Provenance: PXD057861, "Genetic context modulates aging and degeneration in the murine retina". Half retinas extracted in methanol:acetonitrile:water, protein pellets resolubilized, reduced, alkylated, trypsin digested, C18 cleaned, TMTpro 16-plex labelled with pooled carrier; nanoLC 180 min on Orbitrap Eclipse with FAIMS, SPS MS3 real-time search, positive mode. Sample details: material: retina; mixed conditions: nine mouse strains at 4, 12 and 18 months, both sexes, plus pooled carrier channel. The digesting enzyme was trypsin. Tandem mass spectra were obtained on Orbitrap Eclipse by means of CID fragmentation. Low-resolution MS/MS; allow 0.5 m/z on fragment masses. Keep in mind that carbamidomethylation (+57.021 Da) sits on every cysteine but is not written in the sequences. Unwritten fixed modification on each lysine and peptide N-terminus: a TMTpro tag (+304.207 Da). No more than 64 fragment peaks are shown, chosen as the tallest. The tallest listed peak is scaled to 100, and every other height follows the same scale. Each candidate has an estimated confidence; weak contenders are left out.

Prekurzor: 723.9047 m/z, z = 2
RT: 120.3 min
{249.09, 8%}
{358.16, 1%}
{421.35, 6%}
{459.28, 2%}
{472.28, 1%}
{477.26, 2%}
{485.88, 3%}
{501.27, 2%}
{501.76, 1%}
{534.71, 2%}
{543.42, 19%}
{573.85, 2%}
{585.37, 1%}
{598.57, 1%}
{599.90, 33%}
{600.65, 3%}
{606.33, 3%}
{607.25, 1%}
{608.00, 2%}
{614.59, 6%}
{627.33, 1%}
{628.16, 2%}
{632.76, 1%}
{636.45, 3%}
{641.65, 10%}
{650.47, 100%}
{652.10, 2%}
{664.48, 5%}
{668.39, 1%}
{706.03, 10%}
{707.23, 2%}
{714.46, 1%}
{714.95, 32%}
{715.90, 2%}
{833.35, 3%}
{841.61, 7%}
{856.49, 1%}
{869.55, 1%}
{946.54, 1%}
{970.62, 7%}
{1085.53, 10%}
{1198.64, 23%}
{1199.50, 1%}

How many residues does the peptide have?
Peptide length = 10 residues.

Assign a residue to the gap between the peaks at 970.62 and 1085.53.
The interval measures 114.91 and matches aspartate (D), residue mass 115.03.

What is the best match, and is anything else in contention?
1. PVINIEDLTE, 99%

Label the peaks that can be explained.
| m/z | ion |
|---|---|
| 249.09 | y2 |
| 477.26 | y4 |
| 606.33 | y5 |
| 833.35 | y7 |
| 614.59 | b3 |
| 841.61 | b5 |
| 970.62 | b6 |
| 1085.53 | b7 |
| 1198.64 | b8 |
| 459.28 | y4-H2O |
| 714.95 | precursor-H2O++ |
| 607.25 | y5 M+1 |
| 1199.50 | b8 M+1 |

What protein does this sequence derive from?
Guanine nucleotide-binding protein G(T) subunit gamma-T1 (Gngt1, Q61012), residues 2 to 11.

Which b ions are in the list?
b3, b5, b6, b7 and b8.

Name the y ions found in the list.
y2, y4, y5 and y7.